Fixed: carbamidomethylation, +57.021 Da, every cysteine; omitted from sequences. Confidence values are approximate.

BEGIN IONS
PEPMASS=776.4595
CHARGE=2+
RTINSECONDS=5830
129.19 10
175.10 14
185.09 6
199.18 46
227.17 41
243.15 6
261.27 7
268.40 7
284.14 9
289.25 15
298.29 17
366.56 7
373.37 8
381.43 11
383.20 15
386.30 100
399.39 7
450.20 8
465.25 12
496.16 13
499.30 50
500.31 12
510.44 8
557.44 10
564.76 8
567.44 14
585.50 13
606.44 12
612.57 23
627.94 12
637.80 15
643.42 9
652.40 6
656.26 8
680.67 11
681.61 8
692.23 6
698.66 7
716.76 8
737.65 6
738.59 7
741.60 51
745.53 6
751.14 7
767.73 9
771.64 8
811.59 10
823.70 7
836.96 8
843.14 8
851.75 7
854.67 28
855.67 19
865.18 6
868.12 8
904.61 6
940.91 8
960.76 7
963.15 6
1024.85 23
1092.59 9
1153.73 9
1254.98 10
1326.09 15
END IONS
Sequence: ILATEGLLELLPNR, probability 99%
Modified residues: none
Error: +0.8 ppm
Bond coverage: 12 of 13
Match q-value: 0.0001
Observed mass: 1550.904 Da
Order taken from the database: none
Interpreted peaks:
175.10: y1 +R
289.25: y2 +N
386.30: y3 +P
499.30: y4 +L
612.57: y5 +L
741.60: y6 +E
854.67: y7 +L
1024.85: y9 +GL
1153.73: y10 +E
1254.98: y11 +T
627.94: y11^2
1326.09: y12 +A
227.17: b2 +IL
298.29: b3 +A
399.39: b4 +T
585.50: b6 +EG
698.66: b7 +L
811.59: b8 +L
940.91: b9 +E
381.43: b4-H2O
510.44: b5-H2O
567.44: b6-H2O
680.67: b7-H2O
199.18: a2
557.44: a6
767.73: parent-H2O^2
500.31: y4 M+1
855.67: y7 M+1

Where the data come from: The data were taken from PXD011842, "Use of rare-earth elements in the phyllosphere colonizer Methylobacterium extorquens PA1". The sample derives from Methylorubrum extorquens PA1. Experimental condition: strain: PA1; material: bacterial cells. The digesting enzyme was trypsin. The instrument was Orbitrap Fusion, and the fragmentation method was HCD. Fragments were measured at unit resolution, so match them within 0.5 m/z.